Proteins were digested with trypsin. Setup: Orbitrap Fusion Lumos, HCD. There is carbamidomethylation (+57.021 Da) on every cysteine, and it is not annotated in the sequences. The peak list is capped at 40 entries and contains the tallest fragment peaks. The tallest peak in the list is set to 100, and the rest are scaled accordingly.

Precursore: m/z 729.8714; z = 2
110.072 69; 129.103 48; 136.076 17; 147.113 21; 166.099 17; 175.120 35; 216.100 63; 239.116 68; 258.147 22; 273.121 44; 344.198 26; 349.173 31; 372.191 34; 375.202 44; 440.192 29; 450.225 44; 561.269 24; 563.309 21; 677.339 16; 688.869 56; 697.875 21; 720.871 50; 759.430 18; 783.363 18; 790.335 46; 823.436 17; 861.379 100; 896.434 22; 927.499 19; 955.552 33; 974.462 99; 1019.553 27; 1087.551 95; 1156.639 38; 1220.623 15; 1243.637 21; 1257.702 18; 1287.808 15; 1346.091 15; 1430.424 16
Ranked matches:
  HTSNPVM[Oxidation]LITSDK 0.99
Calculated monoisotopic mass: 1457.7184 Da
Matched intensity: 39%
Backbone bonds with an ion: 8 of 12
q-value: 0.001
Observed mass: 1457.728 Da
Residues whose order the peaks leave open: H1-T2, S3-N4, P5-V6, S11-D12
Peaks accounted for: 147.113 [y1]; 349.173 [y3]; 450.225 [y4]; 563.309 [y5]; 823.436 [y7]; 1019.553 [y9]; 1220.623 [y11]; 239.116 [b2]; 440.192 [b4]; 783.363 [b7]; 896.434 [b8]; 129.103 [y1-H2O]; 759.430 [y7-CH4SO]; 955.552 [y9-CH4SO]; 697.875 [precursor-CH4SO++]; 720.871 [precursor-H2O++]; 110.072 [H immonium]